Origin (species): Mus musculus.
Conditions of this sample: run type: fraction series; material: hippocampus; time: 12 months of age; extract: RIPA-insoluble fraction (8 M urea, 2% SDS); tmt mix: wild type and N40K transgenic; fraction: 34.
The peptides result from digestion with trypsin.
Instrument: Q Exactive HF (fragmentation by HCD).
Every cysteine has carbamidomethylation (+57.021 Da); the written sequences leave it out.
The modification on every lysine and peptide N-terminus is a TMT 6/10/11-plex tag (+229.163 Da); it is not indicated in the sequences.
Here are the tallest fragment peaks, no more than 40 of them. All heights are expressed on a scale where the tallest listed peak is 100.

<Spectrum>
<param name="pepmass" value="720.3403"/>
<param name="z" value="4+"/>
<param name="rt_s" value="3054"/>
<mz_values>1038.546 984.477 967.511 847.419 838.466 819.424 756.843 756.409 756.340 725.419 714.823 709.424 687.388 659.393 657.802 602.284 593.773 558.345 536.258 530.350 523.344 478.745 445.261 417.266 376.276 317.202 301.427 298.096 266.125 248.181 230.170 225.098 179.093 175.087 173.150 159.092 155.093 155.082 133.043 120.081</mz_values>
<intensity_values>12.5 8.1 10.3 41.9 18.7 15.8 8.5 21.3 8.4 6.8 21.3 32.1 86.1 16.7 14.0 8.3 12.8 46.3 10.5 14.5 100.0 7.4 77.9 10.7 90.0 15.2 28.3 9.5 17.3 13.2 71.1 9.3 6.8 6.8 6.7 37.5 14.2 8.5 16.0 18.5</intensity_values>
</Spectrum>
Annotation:
523.344 y2
376.276 y1
687.388 b4
445.261 b2
230.170 cleaved tag
558.345 b3
847.419 b5
159.092 imm. W
709.424 y3
714.823 b10^2
838.466 y4
120.081 imm. F
266.125 internal-HQ
659.393 a4
133.043 imm. C(cam)
819.424 a5
317.202 b1
530.350 a3
657.802 b9^2
593.773 b8^2
1038.546 y6
417.266 a2
536.258 b7^2
967.511 y5
298.096 internal-CH
225.098 internal-HS
984.477 b6
Candidate sequences:
- SQLECHSDQNM(ox)HQAEEWFK, almost certain, 99%
Modifications: oxidation on M11; Chemical formula: C117[13C]8H186N32[15N]2O40S2; Calculated monoisotopic mass: 2877.3216 Da; Precursor mass error: +3.6 ppm; Share of listed intensity explained: 85%; Backbone bonds with an ion: 16 of 18; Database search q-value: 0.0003; From protein: Neurofilament medium polypeptide (Nefm, P08553); Measured neutral mass: 2877.332 Da; Residues the ladder does not order: M11-Q13